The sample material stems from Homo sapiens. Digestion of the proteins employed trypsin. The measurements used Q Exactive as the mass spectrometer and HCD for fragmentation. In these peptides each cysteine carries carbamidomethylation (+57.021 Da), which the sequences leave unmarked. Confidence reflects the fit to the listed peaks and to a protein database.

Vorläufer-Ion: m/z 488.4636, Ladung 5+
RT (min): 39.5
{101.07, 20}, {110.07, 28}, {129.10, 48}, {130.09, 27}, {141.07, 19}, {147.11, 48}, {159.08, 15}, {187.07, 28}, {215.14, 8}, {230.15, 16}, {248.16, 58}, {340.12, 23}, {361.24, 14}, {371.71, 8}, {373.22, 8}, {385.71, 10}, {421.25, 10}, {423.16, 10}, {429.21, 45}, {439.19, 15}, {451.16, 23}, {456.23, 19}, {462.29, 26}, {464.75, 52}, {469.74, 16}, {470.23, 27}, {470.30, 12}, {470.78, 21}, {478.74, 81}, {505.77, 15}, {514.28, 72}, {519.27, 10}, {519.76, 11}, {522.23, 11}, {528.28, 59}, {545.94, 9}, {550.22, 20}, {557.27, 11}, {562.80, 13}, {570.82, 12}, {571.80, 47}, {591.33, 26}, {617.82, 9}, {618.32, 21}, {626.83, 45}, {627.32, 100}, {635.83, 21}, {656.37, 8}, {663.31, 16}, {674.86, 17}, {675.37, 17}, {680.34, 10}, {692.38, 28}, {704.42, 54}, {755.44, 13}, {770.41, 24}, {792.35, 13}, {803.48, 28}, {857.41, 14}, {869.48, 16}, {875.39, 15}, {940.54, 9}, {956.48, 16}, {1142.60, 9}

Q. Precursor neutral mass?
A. (m/z − 1.00728) × 5 = 2437.282 Da.

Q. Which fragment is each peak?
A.
ion	m/z
Q immonium	101.07
H immonium	110.07
y1-H2O	129.10
y1-NH3	130.09
y1	147.11
a2	159.08
b2	187.07
internal-TL	215.14
y2-H2O	230.15
y2	248.16
internal-SDH	340.12
y3	361.24
b4	429.21
internal-SDHV	439.19
y4	462.29
b9-H2O^2	469.74
b9-NH3^2	470.23
y8^2	470.78
b9^2	478.74
b10-H2O^2	519.27
b10-NH3^2	519.76
b10^2	528.28
b15^3	545.94
b5	557.27
y10-H2O^2	562.80
y10^2	571.80
y5	591.33
y11-H2O^2	626.83
y11-NH3^2	627.32
y11^2	635.83
y6	704.42
y7	803.48
b8	857.41
y8	940.54
b9	956.48
y10	1142.60

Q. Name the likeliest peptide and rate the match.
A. ADNKQKGDVVLQSDHVIETLTK
ID confidence: 99%